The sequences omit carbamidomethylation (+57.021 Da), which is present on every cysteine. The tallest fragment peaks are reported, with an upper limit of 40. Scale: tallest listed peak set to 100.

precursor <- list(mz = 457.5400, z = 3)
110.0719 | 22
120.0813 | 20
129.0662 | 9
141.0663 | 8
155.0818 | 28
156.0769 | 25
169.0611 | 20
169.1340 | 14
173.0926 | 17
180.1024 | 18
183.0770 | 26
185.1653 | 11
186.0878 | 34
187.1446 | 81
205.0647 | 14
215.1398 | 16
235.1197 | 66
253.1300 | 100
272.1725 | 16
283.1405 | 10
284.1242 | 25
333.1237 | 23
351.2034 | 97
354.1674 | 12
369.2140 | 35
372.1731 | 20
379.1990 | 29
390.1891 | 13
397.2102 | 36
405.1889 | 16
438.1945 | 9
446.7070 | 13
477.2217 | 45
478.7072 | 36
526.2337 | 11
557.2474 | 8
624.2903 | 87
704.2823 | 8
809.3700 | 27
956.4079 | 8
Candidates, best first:
1. EATIM(+15.99)GQFSHPH, high
Modifications: oxidation on M5 | Monoisotopic mass: 1369.6085 Da | Precursor error: -7.5 ppm | Matched intensity: 67% | Protein: Ephrin type-A receptor 1 (EPHA1, P21709) | Organism: Homo sapiens
Fragment annotation:
156.0769: y1
253.1300: y2
390.1891: y3
477.2217: y4
624.2903: y5
809.3700: y7
405.1889: y7^2
956.4079: y8
478.7072: y8^2
235.1197: y2-H2O
446.7070: y8-CH4SO^2
183.0770: b2-H2O
284.1242: b3-H2O
397.2102: b4-H2O
173.0926: a2
186.0878: internal GQ
187.1446: internal TI-CO
205.0647: internal M(+15.99)G
215.1398: internal TI
333.1237: internal M(+15.99)GQ
110.0719: H immonium
120.0813: F immonium

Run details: The sample was taken from Homo sapiens. The experiment used HCD for fragmentation.